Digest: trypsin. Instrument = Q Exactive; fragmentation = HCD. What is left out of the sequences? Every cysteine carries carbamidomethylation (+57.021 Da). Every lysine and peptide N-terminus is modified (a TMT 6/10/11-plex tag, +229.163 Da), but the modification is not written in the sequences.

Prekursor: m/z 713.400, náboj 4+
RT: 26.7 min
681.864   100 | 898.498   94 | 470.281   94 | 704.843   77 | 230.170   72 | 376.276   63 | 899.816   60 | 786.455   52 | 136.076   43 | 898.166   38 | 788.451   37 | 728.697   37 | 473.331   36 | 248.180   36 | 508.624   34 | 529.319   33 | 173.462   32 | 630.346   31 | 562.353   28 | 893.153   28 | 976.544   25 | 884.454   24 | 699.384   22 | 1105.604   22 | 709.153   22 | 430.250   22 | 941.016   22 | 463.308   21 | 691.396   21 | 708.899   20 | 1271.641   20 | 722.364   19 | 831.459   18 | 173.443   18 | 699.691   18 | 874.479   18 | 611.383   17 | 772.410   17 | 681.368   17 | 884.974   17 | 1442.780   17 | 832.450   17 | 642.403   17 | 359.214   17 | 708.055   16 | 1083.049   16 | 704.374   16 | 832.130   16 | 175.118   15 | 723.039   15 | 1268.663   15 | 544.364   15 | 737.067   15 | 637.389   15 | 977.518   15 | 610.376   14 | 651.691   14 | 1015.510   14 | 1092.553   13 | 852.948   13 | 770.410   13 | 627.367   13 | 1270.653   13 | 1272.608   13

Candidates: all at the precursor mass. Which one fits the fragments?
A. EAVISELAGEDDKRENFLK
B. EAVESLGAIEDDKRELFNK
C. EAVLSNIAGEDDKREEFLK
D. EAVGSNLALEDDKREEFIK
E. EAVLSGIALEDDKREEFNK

EAVLSGIALEDDKREEFNK, choice E.

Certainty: 99%
Peaks accounted for: y7^3 = 470.281, whole tag = 230.170, y1 = 376.276, b6 = 786.455, y8^3 = 508.624, b3 = 529.319, y10^2 = 884.454, prec-NH3^4 = 709.153, b2 = 430.250, y11^2 = 941.016, prec-H2O^4 = 708.899, y18^3 = 831.459, b12 = 1442.780, b4 = 642.403, b1 = 359.214, y14^3 = 708.055, y15^3 = 737.067, y3 = 637.389